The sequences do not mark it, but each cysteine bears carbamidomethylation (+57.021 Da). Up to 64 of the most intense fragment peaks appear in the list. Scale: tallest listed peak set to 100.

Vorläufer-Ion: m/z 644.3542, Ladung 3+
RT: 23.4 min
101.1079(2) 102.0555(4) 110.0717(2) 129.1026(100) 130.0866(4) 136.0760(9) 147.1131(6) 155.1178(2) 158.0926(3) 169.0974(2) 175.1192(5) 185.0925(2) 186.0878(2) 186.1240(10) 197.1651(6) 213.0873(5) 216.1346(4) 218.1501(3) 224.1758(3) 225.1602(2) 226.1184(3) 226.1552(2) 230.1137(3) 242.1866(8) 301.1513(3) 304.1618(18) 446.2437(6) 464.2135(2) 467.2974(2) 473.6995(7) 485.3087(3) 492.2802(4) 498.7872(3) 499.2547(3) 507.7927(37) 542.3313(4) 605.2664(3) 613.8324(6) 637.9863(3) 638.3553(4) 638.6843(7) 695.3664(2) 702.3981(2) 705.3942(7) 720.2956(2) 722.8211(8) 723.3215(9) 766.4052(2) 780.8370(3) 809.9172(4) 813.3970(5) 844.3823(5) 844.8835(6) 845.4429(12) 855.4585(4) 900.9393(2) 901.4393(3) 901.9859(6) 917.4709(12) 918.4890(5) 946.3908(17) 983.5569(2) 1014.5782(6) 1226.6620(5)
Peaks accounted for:
101.1079  a1
129.1026  y1-H2O
130.0866  y1-NH3
136.0760  Y immonium
147.1131  y1
218.1501  y2
224.1758  b2-H2O
225.1602  b2-NH3
230.1137  internal-ASA
242.1866  b2
301.1513  internal-ASAA
446.2437  y4
498.7872  y9-H2O++
499.2547  b10-NH3++
507.7927  y9++
542.3313  b6
613.8324  y11++
638.3553  precursor-H2O+++
638.6843  precursor-NH3+++
695.3664  y12++
702.3981  y6
705.3942  b7
766.4052  y14++
809.9172  y15++
845.4429  y16++
901.9859  y17++
917.4709  b9
1014.5782  y9
1226.6620  y11
Assignment: KLASAAYPDPSKQKPMAK [0.99]
Modifications: none
Molecular formula: C86H143N23O25S
Calculated mass: 1930.0346 Da
Precursor mass error: +3.2 ppm
Explained intensity: 62%
Bond coverage: 11 of 17
Species: Homo sapiens
Precursor neutral mass: 1930.041 Da
Order not fixed by the main ion series: P8-D9, P10-K12, Q13-K14, P15-M16

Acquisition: The sample was sourced from Homo sapiens. Proteolysis: trypsin. For these spectra the fragmentation method was HCD.